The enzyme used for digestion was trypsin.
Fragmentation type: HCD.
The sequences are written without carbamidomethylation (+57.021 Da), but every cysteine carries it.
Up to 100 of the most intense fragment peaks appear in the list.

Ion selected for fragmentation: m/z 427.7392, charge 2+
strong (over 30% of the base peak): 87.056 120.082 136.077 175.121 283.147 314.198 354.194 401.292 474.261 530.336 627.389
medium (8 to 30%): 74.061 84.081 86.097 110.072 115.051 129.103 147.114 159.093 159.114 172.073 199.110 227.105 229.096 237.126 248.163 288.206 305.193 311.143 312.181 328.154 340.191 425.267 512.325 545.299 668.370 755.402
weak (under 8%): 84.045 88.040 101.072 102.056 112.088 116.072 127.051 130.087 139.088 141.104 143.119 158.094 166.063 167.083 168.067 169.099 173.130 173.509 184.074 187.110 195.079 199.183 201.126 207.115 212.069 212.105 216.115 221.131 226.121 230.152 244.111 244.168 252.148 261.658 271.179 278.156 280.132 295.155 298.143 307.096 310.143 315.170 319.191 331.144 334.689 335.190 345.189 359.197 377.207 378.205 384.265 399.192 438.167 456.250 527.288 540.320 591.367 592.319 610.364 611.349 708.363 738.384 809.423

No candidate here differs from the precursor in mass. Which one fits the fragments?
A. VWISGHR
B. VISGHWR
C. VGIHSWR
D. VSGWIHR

The answer is D. b and y ions that find a matching peak: 4 for A, 3 for B, 3 for C and 9 for D.

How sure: 99%
Peak identities:
ion	m/z
immonium L/I	86.097
immonium H	110.072
immonium R-NH3	112.088
y1-NH3	158.094
immonium W	159.093
a2	159.114
b2-H2O	169.099
y1	175.121
b2	187.110
b3-H2O	226.121
y2-NH3	295.155
y2	312.181
y5²⁺	334.689
y6²⁺	378.205
y3	425.267
y4	611.349
y5	668.370
y6	755.402